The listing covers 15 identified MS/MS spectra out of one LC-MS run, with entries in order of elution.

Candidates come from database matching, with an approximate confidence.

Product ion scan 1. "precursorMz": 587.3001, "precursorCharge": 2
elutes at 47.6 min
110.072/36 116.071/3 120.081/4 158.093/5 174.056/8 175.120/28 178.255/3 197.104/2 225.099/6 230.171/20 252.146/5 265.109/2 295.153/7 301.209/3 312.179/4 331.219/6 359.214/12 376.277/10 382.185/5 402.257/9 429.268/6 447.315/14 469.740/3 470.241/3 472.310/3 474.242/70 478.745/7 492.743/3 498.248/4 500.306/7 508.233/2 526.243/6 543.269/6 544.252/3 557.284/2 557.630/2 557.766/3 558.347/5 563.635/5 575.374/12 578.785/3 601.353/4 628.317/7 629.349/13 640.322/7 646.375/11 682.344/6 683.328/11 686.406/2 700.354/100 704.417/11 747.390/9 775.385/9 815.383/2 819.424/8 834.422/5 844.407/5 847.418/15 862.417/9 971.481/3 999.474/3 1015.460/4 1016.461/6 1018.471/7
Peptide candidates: {"[+229.1629]-EDPGFSHR": 0.99}
PTMs: a TMT 6/10/11-plex tag on the N-terminus
Matched intensity: 63%
Protein match: FAD dependent oxidoreductase (Dhaf_3145, B8G1B5)
Labelled peaks: imm H at 110.072 | imm F at 120.081 | y1-NH3 at 158.093 | y1 at 175.120 | SH-CO internal at 197.104 | SH internal at 225.099 | intact tag at 230.171 | y2-NH3 at 295.153 | y2 at 312.179 | a1 at 331.219 | b1 at 359.214 | y3-NH3 at 382.185 | b2 at 474.242 | PGFSH internal at 526.243 | parent-NH3(2+) at 578.785 | b4 at 628.317 | y6-H2O at 682.344 | y6-NH3 at 683.328 | y6 at 700.354 | a5 at 747.390 | b5 at 775.385 | y7 at 815.383 | a6 at 834.422 | b6-H2O at 844.407 | b6 at 862.417 | a7 at 971.481 | b7 at 999.474

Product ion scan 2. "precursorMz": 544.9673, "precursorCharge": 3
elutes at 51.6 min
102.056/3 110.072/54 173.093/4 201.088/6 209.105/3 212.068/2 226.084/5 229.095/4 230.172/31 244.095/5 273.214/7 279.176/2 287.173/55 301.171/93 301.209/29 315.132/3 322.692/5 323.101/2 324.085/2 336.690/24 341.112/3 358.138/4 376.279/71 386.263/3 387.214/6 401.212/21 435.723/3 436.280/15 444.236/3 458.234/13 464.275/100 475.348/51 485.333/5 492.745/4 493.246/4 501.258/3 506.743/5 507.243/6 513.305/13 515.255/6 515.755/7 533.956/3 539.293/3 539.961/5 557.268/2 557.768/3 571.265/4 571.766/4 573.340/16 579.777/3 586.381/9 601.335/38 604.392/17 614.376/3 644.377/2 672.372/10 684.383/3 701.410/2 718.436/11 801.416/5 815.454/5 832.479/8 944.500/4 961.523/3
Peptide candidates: {"[+229.1629]-AYHAENNEVK[+229.1629]": 0.99}
PTMs: a TMT 6/10/11-plex tag on the N-terminus and a TMT 6/10/11-plex tag on K10
Matched intensity: 84%
Protein match: S-adenosyl-L-methionine-dependent methyltransferase (Dhaf_1131, B8FZW7)
Labelled peaks: imm E at 102.056 | imm H at 110.072 | AE-CO internal at 173.093 | AE internal at 201.088 | HA internal at 209.105 | EN-H2O internal at 226.084 | NN internal at 229.095 | intact tag at 230.172 | EN internal at 244.095 | a1 at 273.214 | b3(2+) at 301.171 | b1 at 301.209 | AEN internal at 315.132 | b4(2+) at 336.690 | ENN internal at 358.138 | y1 at 376.279 | b5(2+) at 401.212 | a2 at 436.280 | b6(2+) at 458.234 | b2 at 464.275 | y2 at 475.348 | b7-NH3(2+) at 506.743 | b7-NH3(2+) 13C at 507.243 | b7(2+) at 515.255 | b7(2+) 13C at 515.755 | parent-NH3(3+) at 539.293 | b8-NH3(2+) at 571.265 | b8-NH3(2+) 13C at 571.766 | a3 at 573.340 | b8(2+) at 579.777 | y3-H2O at 586.381 | b3 at 601.335 | y3 at 604.392 | a4 at 644.377 | b4 at 672.372 | y4-NH3 at 701.410 | y4 at 718.436 | b5 at 801.416 | y5-NH3 at 815.454 | y5 at 832.479 | y6-NH3 at 944.500 | y6 at 961.523

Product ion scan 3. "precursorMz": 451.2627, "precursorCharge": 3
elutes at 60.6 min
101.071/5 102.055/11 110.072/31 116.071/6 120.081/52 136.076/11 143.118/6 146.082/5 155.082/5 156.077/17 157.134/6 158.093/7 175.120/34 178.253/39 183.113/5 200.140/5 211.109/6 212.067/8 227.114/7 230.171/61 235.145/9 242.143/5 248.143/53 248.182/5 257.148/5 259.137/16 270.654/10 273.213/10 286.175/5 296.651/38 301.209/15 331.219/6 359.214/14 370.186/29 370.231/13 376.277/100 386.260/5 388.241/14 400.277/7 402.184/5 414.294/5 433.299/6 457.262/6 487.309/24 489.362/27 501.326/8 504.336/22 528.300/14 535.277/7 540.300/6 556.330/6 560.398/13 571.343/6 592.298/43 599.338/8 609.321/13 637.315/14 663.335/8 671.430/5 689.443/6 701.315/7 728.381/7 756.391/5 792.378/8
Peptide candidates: {"[+229.1629]-ASM[+15.9949]GAEAIK[+229.1629]": 0.99}
PTMs: a TMT 6/10/11-plex tag on the N-terminus, oxidation on M3 and a TMT 6/10/11-plex tag on K9
Matched intensity: 38%
Protein match: DNA-directed RNA polymerase subunit beta' (rpoC, Q250N9)
Labelled peaks: imm E at 102.055 | intact tag at 230.171 | a1 at 273.213 | b1 at 301.209 | b2-H2O at 370.231 | y1 at 376.277 | b2 at 388.241 | y2 at 489.362 | b4-CH4SO at 528.300 | b3 at 535.277 | y3 at 560.398 | b4 at 592.298 | b5-CH4SO at 599.338 | b5 at 663.335 | y4-H2O at 671.430 | y4 at 689.443 | b6-CH4SO at 728.381 | b6 at 792.378

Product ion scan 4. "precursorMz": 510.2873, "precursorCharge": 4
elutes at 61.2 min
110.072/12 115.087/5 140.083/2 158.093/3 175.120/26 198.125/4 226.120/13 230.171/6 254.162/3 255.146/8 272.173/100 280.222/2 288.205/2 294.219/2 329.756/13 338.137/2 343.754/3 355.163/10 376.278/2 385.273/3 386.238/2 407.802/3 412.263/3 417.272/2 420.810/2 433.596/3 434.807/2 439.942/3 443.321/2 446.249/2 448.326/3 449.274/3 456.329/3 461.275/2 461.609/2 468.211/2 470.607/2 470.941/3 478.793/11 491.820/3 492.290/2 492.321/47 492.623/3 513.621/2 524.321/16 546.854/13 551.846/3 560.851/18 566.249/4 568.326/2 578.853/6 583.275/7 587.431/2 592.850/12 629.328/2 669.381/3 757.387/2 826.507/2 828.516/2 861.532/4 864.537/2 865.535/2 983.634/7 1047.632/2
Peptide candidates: {"[+229.1629]-K[+229.1629]VM[+15.9949]VDHPQEIDPR": 0.99}
PTMs: a TMT 6/10/11-plex tag on the N-terminus, a TMT 6/10/11-plex tag on K1 and oxidation on M3
Matched intensity: 56%
Protein match: Fructose-1,6-bisphosphate aldolase, class II (Dhaf_4839, B8FZ82)
Labelled peaks: imm H at 110.072 | y1-NH3 at 158.093 | y1 at 175.120 | PQ-CO internal at 198.125 | PQ internal at 226.120 | intact tag at 230.171 | y2-H2O at 254.162 | y2-NH3 at 255.146 | y2 at 272.173 | b1(2+) at 294.219 | b2(2+) at 343.754 | PQE internal at 355.163 | b3(2+) at 417.272 | b8(3+) at 470.607 | b8(3+) 13C at 470.941 | b9(3+) at 513.621 | b5(2+) at 524.321 | PQEID internal at 583.275 | b1 at 587.431 | b6(2+) at 592.850 | y5 at 629.328 | y6 at 757.387 | b5-CH4SO at 983.634 | b5 at 1047.632

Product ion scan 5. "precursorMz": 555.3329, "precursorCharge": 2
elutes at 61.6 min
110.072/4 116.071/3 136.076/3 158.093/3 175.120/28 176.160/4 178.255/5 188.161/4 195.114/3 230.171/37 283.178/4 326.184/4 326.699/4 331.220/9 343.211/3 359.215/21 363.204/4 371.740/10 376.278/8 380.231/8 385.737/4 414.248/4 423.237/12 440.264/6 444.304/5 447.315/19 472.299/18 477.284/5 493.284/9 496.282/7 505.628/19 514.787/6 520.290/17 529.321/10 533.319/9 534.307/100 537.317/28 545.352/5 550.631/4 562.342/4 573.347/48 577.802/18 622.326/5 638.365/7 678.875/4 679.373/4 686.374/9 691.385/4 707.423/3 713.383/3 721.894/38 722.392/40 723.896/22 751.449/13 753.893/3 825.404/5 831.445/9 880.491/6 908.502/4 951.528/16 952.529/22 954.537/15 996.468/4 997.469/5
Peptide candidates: {"[+229.1629]-ELTPPPAR": 0.99}
PTMs: a TMT 6/10/11-plex tag on the N-terminus
Matched intensity: 35%
Protein match: SirA family protein (Dhaf_4588, B8FWU1)
Labelled peaks: y1-NH3 at 158.093 | y1 at 175.120 | intact tag at 230.171 | y3-NH3 at 326.184 | a1 at 331.220 | y3 at 343.211 | b1 at 359.215 | PPPA internal at 363.204 | y4-NH3 at 423.237 | y4 at 440.264 | a2 at 444.304 | b2 at 472.299 | y5-NH3 at 520.290 | y5 at 537.317 | a3 at 545.352 | b3 at 573.347 | y6 at 638.365 | y7 at 751.449

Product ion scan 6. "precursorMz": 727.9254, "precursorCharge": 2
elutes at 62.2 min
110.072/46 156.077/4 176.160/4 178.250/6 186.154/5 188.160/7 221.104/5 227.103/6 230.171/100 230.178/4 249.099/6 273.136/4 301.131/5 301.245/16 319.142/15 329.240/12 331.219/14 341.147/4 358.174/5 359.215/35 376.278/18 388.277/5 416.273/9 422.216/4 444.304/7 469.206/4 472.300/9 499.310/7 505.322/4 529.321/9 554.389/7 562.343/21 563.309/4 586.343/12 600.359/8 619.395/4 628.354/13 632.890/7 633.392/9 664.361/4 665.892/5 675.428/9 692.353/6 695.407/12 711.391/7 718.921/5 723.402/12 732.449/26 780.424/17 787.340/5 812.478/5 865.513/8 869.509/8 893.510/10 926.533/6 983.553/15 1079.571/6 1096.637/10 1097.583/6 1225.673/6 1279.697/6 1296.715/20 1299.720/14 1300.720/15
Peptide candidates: {"[+229.1629]-EIGGHGIGEK[+229.1629]": 0.99}
PTMs: a TMT 6/10/11-plex tag on the N-terminus and a TMT 6/10/11-plex tag on K10
Matched intensity: 59%
Protein match: Methionine aminopeptidase (map, B8FQ36)
Labelled peaks: imm H at 110.072 | intact tag at 230.171 | a1 at 331.219 | b1 at 359.215 | y1 at 376.278 | a2 at 444.304 | b2 at 472.300 | y2 at 505.322 | b3 at 529.321 | y3 at 562.343 | b4 at 586.343 | y4 at 675.428 | a5 at 695.407 | parent-H2O(2+) at 718.921 | b5 at 723.402 | y5 at 732.449 | b6 at 780.424 | a7 at 865.513 | y6 at 869.509 | b7 at 893.510 | y7 at 926.533 | y8 at 983.553 | b9 at 1079.571 | y9 at 1096.637

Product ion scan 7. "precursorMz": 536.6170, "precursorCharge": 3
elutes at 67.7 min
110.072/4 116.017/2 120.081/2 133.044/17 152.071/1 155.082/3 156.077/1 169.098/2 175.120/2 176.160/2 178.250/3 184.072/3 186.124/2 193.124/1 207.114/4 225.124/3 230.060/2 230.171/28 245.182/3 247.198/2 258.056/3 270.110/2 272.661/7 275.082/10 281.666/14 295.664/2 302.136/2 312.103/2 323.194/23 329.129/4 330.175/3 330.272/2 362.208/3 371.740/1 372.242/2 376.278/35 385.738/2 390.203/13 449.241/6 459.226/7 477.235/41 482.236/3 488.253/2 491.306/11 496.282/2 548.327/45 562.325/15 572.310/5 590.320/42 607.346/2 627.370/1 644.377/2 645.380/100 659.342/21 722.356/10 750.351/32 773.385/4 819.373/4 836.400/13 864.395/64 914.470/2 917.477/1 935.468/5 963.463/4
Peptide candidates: {"[+229.1629]-C[+57.0215]SIC[+57.0215]NVPGDK[+229.1629]": 0.99}
PTMs: a TMT 6/10/11-plex tag on the N-terminus, carbamidomethylation on C1, carbamidomethylation on C4 and a TMT 6/10/11-plex tag on K10
Matched intensity: 81%
Protein match: Rubrerythrin (Dhaf_2295, B8FT92)
Labelled peaks: imm C(cam) at 133.044 | PG internal at 155.082 | intact tag at 230.171 | PGD internal at 270.110 | C[+57.0215]N internal at 275.082 | y4(2+) at 323.194 | a1 at 362.208 | y1 at 376.278 | b1 at 390.203 | a2 at 449.241 | b2-H2O at 459.226 | b2 at 477.235 | y2 at 491.306 | y3 at 548.327 | a3 at 562.325 | b3-H2O at 572.310 | b3 at 590.320 | y4-H2O at 627.370 | y4 at 645.380 | a4 at 722.356 | b4 at 750.351 | a5 at 836.400 | b5 at 864.395 | a6 at 935.468 | b6 at 963.463

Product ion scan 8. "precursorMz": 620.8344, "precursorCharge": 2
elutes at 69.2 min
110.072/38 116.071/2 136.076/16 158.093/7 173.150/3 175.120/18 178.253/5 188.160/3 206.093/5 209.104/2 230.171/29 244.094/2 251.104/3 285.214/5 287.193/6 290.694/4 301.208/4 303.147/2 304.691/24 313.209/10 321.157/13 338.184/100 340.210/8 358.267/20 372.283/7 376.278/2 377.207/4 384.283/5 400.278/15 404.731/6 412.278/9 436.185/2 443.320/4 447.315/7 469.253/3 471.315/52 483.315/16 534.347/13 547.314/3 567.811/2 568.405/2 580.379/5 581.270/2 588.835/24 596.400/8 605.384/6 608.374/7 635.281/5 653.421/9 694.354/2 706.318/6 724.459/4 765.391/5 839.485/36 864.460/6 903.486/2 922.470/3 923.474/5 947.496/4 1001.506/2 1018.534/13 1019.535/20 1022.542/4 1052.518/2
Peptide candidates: {"[+229.1629]-M[+15.9949]VALGADYR": 0.99}
PTMs: a TMT 6/10/11-plex tag on the N-terminus and oxidation on M1
Matched intensity: 48%
Protein match: Phosphoribosylformylglycinamidine synthase (Dhaf_1471, B8FNZ8)
Labelled peaks: imm Y at 136.076 | y1-NH3 at 158.093 | y1 at 175.120 | intact tag at 230.171 | GAD internal at 244.094 | y2-NH3 at 321.157 | y2 at 338.184 | b1 at 377.207 | b2-CH4SO at 412.278 | y3-NH3 at 436.185 | b3-CH4SO at 483.315 | b3 at 547.314 | y5 at 581.270 | parent-CH4SO(2+) at 588.835 | b4-CH4SO at 596.400 | b5-CH4SO at 653.421 | y6 at 694.354 | b6-CH4SO at 724.459 | y7 at 765.391 | b7-CH4SO at 839.485 | y8 at 864.460 | b7 at 903.486

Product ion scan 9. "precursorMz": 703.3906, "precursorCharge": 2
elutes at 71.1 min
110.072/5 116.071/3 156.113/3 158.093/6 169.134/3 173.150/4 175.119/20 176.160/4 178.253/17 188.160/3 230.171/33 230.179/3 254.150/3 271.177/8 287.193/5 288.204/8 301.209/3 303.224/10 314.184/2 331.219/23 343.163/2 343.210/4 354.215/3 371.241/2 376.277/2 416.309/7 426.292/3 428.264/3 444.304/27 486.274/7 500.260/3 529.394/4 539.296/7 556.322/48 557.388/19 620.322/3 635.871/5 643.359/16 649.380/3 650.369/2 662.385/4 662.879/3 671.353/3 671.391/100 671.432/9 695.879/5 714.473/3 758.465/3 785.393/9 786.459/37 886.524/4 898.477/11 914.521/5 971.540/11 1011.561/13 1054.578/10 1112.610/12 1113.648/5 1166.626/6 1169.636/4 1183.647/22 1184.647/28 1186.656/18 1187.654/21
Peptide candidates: {"[+229.1629]-TLINDQGM[+15.9949]IR": 0.99}
PTMs: a TMT 6/10/11-plex tag on the N-terminus and oxidation on M8
Matched intensity: 65%
Protein match: Amidohydrolase (Dhaf_4224, B8FUG1)
Labelled peaks: y1-NH3 at 158.093 | y1 at 175.119 | intact tag at 230.171 | y2-NH3 at 271.177 | y2 at 288.204 | a1 at 303.224 | b1 at 331.219 | IND internal at 343.163 | y3-CH4SO at 371.241 | a2 at 416.309 | b2-H2O at 426.292 | y4-CH4SO at 428.264 | b2 at 444.304 | a3 at 529.394 | y5-CH4SO at 556.322 | b3 at 557.388 | y5 at 620.322 | y6-CH4SO at 671.353 | parent-CH4SO(2+) at 671.391 | b4 at 671.432 | a5 at 758.465 | y7-CH4SO at 785.393 | b5 at 786.459 | a6 at 886.524 | y8-CH4SO at 898.477 | b6 at 914.521 | b7 at 971.540 | y9-CH4SO at 1011.561 | b8-CH4SO at 1054.578

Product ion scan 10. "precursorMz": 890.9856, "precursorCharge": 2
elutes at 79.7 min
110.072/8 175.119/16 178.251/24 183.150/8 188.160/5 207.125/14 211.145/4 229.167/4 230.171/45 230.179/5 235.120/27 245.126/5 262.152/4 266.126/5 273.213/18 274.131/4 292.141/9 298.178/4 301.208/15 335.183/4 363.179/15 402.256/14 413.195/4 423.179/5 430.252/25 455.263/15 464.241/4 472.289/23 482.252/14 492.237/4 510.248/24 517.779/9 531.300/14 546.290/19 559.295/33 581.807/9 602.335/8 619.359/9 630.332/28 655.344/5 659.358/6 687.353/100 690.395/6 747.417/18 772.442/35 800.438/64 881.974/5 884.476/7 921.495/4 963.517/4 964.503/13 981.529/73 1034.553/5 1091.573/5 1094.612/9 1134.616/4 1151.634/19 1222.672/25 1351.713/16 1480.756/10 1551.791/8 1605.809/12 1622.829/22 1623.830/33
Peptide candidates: {"[+229.1629]-AEEAGIPHGAFPLSR": 0.99}
PTMs: a TMT 6/10/11-plex tag on the N-terminus
Matched intensity: 85%
Protein match: Phosphoribosylglycinamide formyltransferase (purN, B8FP04)
Labelled peaks: imm H at 110.072 | y1 at 175.119 | IP-CO internal at 183.150 | PH-CO internal at 207.125 | IP internal at 211.145 | intact tag at 230.171 | PH internal at 235.120 | y2-NH3 at 245.126 | y2 at 262.152 | HGA internal at 266.126 | a1 at 273.213 | PHG internal at 292.141 | PLS internal at 298.178 | b1 at 301.208 | PHGA internal at 363.179 | a2 at 402.256 | HGAF internal at 413.195 | b2 at 430.252 | y4-NH3 at 455.263 | y4 at 472.289 | PHGAF internal at 510.248 | b8(2+) at 517.779 | a3 at 531.300 | b9(2+) at 546.290 | b3 at 559.295 | b10(2+) at 581.807 | y5-NH3 at 602.335 | y5 at 619.359 | b4 at 630.332 | b11(2+) at 655.344 | a5 at 659.358 | b5 at 687.353 | y6 at 690.395 | y7 at 747.417 | a6 at 772.442 | b6 at 800.438 | parent-H2O(2+) at 881.974 | y8 at 884.476 | y9-H2O at 963.517 | y9-NH3 at 964.503 | y9 at 981.529 | b8 at 1034.553 | b9 at 1091.573 | y10 at 1094.612 | y11-NH3 at 1134.616 | y11 at 1151.634 | y12 at 1222.672 | y13 at 1351.713 | y14 at 1480.756

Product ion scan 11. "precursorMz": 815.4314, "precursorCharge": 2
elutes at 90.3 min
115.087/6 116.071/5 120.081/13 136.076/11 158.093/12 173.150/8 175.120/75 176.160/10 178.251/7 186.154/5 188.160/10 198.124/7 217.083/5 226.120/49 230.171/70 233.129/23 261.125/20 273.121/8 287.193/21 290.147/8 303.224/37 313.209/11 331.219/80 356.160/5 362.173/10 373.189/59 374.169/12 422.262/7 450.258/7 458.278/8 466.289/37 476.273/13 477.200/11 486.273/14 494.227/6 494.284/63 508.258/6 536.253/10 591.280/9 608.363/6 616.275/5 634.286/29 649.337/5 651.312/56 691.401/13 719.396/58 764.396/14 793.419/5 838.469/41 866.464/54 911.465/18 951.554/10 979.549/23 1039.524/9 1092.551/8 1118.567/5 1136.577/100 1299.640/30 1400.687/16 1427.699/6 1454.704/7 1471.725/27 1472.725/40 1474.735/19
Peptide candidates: {"[+229.1629]-TYPQFIPYTDR": 0.99}
PTMs: a TMT 6/10/11-plex tag on the N-terminus
Matched intensity: 80%
Protein match: NADH-quinone oxidoreductase subunit D (nuoD, Q24UB8)
Labelled peaks: imm F at 120.081 | imm Y at 136.076 | y1-NH3 at 158.093 | y1 at 175.120 | PQ-CO internal at 198.124 | TD internal at 217.083 | PQ internal at 226.120 | intact tag at 230.171 | YP-CO internal at 233.129 | YP internal at 261.125 | y2-NH3 at 273.121 | y2 at 290.147 | a1 at 303.224 | b1 at 331.219 | PYT internal at 362.173 | y3-H2O at 373.189 | y3-NH3 at 374.169 | a2 at 466.289 | b2-H2O at 476.273 | PYTD internal at 477.200 | PQFI internal at 486.273 | b2 at 494.284 | y4-H2O at 536.253 | y5-NH3 at 634.286 | y5 at 651.312 | a4 at 691.401 | b4 at 719.396 | y6 at 764.396 | a5 at 838.469 | b5 at 866.464 | y7 at 911.465 | a6 at 951.554 | b6 at 979.549 | y8 at 1039.524 | y9-H2O at 1118.567 | y9 at 1136.577 | y10 at 1299.640

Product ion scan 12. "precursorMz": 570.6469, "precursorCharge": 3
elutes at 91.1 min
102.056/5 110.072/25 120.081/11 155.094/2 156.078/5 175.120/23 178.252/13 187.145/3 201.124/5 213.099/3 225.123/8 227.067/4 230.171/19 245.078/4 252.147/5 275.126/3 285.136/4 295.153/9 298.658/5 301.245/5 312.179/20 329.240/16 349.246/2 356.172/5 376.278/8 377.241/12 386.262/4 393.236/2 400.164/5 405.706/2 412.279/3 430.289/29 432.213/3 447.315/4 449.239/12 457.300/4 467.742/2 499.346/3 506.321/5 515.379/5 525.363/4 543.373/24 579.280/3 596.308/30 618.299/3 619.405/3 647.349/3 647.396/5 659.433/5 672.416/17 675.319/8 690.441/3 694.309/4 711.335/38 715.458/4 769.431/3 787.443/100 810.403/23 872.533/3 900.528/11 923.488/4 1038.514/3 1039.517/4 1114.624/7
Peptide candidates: {"[+229.1629]-VTIEDIVDFHHR": 0.99}
PTMs: a TMT 6/10/11-plex tag on the N-terminus
Matched intensity: 81%
Protein match: Filamentation induced by cAMP protein Fic (Dhaf_1819, B8FQH3)
Labelled peaks: imm E at 102.056 | imm H at 110.072 | imm F at 120.081 | y1 at 175.120 | y3(2+) at 225.123 | ED-H2O internal at 227.067 | intact tag at 230.171 | ED internal at 245.078 | HH internal at 275.126 | FH internal at 285.136 | y2-NH3 at 295.153 | y4(2+) at 298.658 | a1 at 301.245 | y2 at 312.179 | b1 at 329.240 | y5(2+) at 356.172 | DFH internal at 400.164 | y6(2+) at 405.706 | b2-H2O at 412.279 | b2 at 430.289 | y3-NH3 at 432.213 | y3 at 449.239 | a3 at 515.379 | b3-H2O at 525.363 | b3 at 543.373 | y4-NH3 at 579.280 | y4 at 596.308 | b4 at 672.416 | y5-NH3 at 694.309 | y5 at 711.335 | b5-H2O at 769.431 | b5 at 787.443 | y6 at 810.403 | a6 at 872.533 | b6 at 900.528 | y7 at 923.488 | y8 at 1038.514 | y8 13C at 1039.517 | b8 at 1114.624

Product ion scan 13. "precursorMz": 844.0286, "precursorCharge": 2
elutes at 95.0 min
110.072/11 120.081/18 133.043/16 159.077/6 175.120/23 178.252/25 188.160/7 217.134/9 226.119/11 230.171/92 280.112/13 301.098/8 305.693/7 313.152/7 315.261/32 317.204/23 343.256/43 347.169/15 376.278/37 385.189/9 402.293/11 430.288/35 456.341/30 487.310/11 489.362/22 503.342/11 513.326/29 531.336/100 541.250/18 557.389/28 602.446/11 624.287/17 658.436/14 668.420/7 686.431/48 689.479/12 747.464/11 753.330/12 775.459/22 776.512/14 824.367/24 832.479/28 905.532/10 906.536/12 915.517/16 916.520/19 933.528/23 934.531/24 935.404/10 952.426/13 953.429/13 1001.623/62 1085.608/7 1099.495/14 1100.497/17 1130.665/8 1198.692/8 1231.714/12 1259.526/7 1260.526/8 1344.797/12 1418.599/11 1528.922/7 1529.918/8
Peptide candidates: {"[+229.1629]-ILTEPQSSLIK[+229.1629]": 0.99}
PTMs: a TMT 6/10/11-plex tag on the N-terminus and a TMT 6/10/11-plex tag on K11
Matched intensity: 40%
Protein match: ATP-dependent protease ATPase subunit HslU (hslU, B8FRG8)
Labelled peaks: intact tag at 230.171 | PQS internal at 313.152 | a1 at 315.261 | b1 at 343.256 | y1 at 376.278 | b2 at 456.341 | y2 at 489.362 | b3 at 557.389 | y3 at 602.446 | a4 at 658.436 | b4-H2O at 668.420 | b4 at 686.431 | y4 at 689.479 | y5 at 776.512 | y7 at 1001.623 | b8 at 1085.608 | y8 at 1130.665 | b9 at 1198.692 | y9 at 1231.714 | y10 at 1344.797
Another precursor seems to contribute: [+229.1629]-SLTPFGTLGTC[+57.0215]FQAEM[+15.9949]GHGDR (3+, m/z 843.07): y1 at 175.120 | y3 at 347.169 | b2 at 430.288 | b3 at 531.336 | y5 at 541.250 | b5 at 775.459 | b6 at 832.479 | b7 at 933.528

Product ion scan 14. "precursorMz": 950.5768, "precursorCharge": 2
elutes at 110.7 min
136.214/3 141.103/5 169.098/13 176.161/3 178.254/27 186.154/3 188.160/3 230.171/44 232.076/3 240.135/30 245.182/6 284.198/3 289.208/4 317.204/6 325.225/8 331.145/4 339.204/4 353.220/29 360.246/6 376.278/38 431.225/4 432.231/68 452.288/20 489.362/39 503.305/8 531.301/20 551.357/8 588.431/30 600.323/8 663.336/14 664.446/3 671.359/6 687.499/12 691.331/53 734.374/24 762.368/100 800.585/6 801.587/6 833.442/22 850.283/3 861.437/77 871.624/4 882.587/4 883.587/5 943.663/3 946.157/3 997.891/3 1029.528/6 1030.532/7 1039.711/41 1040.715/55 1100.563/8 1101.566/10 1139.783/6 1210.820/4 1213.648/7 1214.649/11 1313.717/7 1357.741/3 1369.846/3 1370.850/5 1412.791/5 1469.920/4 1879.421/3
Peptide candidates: {"[+229.1629]-SDVC[+57.0215]AVPAALVVLK[+229.1629]": 0.99}
PTMs: a TMT 6/10/11-plex tag on the N-terminus, carbamidomethylation on C4 and a TMT 6/10/11-plex tag on K14
Matched intensity: 79%
Protein match: Chorismate synthase (aroC, B8FQ92)
Labelled peaks: PA-CO internal at 141.103 | PA internal at 169.098 | intact tag at 230.171 | C[+57.0215]A internal at 232.076 | PAA internal at 240.135 | ALV internal at 284.198 | a1 at 289.208 | b1 at 317.204 | VC[+57.0215]A internal at 331.145 | AVPA internal at 339.204 | PAAL internal at 353.220 | y1 at 376.278 | b2 at 432.231 | PAALV internal at 452.288 | y2 at 489.362 | a3 at 503.305 | b3 at 531.301 | PAALVV internal at 551.357 | y3 at 588.431 | a4 at 663.336 | y4 at 687.499 | b4 at 691.331 | a5 at 734.374 | b5 at 762.368 | y5 at 800.585 | a6 at 833.442 | b6 at 861.437 | y6 at 871.624 | b8 at 1029.528 | b8 13C at 1030.532 | y8 at 1039.711 | b9 at 1100.563 | b9 13C at 1101.566 | b10 at 1213.648 | y11 at 1369.846 | y11 13C at 1370.850

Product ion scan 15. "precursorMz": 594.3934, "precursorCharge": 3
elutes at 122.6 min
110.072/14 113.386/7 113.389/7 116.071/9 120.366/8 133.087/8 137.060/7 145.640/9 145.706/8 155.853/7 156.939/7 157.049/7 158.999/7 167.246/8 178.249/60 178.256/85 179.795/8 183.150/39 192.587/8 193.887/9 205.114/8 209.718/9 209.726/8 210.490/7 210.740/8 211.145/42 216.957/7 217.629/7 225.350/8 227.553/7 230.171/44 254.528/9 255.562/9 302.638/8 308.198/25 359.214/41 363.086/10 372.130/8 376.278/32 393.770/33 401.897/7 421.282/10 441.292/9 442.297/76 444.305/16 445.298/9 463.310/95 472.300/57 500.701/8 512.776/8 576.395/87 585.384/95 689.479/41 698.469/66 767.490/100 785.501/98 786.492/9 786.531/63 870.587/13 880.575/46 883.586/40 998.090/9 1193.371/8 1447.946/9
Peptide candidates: {"[+229.1629]-EIILSLPPLISK[+229.1629]": 0.99}
PTMs: a TMT 6/10/11-plex tag on the N-terminus and a TMT 6/10/11-plex tag on K12
Matched intensity: 71%
Protein match: N-(5'-phosphoribosyl)anthranilate isomerase (trpF, B8FVH4)
Labelled peaks: LP-CO internal at 183.150 | LP internal at 211.145 | intact tag at 230.171 | LPP internal at 308.198 | b1 at 359.214 | y1 at 376.278 | y5(2+) at 393.770 | LPPL internal at 421.282 | y6(2+) at 442.297 | a2 at 444.305 | y2-H2O at 445.298 | y2 at 463.310 | b2 at 472.300 | y3 at 576.395 | b3 at 585.384 | y4 at 689.479 | b4 at 698.469 | b5-H2O at 767.490 | b5 at 785.501 | y5 at 786.531 | b6-H2O at 880.575 | y6 at 883.586

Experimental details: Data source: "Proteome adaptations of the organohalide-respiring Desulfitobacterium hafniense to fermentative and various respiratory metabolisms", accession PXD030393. The sample is from Desulfitobacterium hafniense DCB-2. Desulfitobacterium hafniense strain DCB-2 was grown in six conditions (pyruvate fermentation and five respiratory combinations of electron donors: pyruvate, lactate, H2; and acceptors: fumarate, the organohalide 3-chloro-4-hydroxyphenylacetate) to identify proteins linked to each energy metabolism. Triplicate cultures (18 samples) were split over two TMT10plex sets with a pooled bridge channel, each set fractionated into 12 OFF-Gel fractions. Experimental condition: strain: DCB-2; material: cells; extract: OFF-Gel peptide fraction; fraction: 05. Proteins were digested with trypsin. Instrument: Orbitrap Fusion Lumos; fragmentation: HCD.